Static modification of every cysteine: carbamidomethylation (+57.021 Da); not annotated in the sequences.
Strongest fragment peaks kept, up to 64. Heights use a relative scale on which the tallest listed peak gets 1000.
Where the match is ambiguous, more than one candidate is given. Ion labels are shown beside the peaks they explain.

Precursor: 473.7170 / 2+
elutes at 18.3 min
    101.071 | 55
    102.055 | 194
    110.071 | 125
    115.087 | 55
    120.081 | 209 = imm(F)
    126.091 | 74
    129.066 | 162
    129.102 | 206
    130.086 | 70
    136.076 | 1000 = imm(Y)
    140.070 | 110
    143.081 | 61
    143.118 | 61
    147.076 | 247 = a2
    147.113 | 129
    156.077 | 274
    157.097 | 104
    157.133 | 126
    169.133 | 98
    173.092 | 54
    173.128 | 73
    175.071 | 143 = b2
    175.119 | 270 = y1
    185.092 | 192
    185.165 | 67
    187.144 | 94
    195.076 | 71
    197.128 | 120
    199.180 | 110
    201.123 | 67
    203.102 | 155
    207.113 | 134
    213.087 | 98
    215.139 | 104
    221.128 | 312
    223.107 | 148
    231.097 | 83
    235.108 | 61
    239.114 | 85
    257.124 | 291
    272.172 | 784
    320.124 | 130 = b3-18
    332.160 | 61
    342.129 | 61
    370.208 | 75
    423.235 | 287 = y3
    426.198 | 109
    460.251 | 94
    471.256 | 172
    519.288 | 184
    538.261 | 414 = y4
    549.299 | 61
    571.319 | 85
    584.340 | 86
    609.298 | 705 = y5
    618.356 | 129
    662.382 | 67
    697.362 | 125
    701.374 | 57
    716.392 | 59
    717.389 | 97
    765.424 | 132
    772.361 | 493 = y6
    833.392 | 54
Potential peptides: {"SSYADTFR": "very high"}
PTMs: none
Chemical formula: C41H59N11O15
Monoisotopic mass: 945.4192 Da
Precursor error: +0.2 ppm
Share of listed intensity explained: 37%
Bonds covered: 5 of 7
Observed mass: 945.419 Da
Cleavage: one end was not made by the enzyme
Order not shown by the fragments: T6-F7

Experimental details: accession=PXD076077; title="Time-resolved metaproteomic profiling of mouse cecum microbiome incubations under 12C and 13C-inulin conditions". The enzyme used for digestion was trypsin. Mass spectrometer Orbitrap Fusion, fragmentation HCD.